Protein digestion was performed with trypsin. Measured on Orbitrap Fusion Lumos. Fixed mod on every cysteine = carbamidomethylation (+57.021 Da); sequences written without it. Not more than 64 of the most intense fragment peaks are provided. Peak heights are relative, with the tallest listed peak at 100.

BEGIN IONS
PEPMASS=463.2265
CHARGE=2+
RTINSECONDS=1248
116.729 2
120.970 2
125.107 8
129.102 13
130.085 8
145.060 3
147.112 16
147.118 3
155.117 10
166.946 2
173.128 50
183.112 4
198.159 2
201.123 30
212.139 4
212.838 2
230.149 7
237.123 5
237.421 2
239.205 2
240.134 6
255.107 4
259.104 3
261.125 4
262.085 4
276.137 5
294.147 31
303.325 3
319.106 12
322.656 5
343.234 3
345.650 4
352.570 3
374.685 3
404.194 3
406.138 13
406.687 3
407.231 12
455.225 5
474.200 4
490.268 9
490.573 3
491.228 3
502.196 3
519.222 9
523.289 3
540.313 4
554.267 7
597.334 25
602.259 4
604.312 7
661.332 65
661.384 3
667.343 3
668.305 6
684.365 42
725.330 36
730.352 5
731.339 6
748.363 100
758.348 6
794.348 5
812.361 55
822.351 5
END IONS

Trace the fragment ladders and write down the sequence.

For precursor m/z 463.2265 and charge 2+: neutral mass 924.438 Da.

y series (read from the C-terminus; start 19.018, water plus a proton):
y1 147.112: +128.094 = K
y2 294.147: +147.035 = M(+15.99)
y3 407.231: +113.084 = L/I
y4 554.267: +147.036 = M(+15.99)
y5 668.305: +114.038 = N
y6 725.330: +57.025 = G
y7 812.361: +87.031 = S
MH+ minus the last y ion: 113.08 = L/I

Starting from a proton (1.007), the b series reads from the N-terminus:
b2 201.123: +200.116 = a mass that would fit L/I + S, or T + V
b ion 519.222: +318.099 = a gap, left open
Last b ion to whole peptide (MH+, less water): 388.21 = a gap, left open

The matched peptide reads LSGNM[Oxidation]IM[Oxidation]K and has a calculated mass of 924.441 Da. The steps do not tell L from I, so the letters chosen there are not shown by the ladders.

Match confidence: secure, 99%
Assignments: 129.102 (y1-H2O+), 130.085 (y1-NH3+), 147.112 (y1+), 173.128 (a2+), 183.112 (b2-H2O+), 201.123 (b2+), 230.149 (a3+), 240.134 (b3-H2O+), 259.104 (int SGN), 276.137 (y2-H2O+), 294.147 (y2+), 319.106 (int GNM[Oxidation]), 343.234 (y3-CH4SO+), 374.685 (y7-CH4SO++), 406.138 (int SGNM[Oxidation]), 406.687 (y7++), 407.231 (y3+), 455.225 (b5-CH4SO+), 490.268 (y4-CH4SO+), 491.228 (a5+), 502.196 (b5-NH3+), 519.222 (b5+), 554.267 (y4+), 604.312 (y5-CH4SO+), 661.332 (y6-CH4SO+), 668.305 (y5+), 725.330 (y6+), 748.363 (y7-CH4SO+), 794.348 (y7-H2O+), 812.361 (y7+)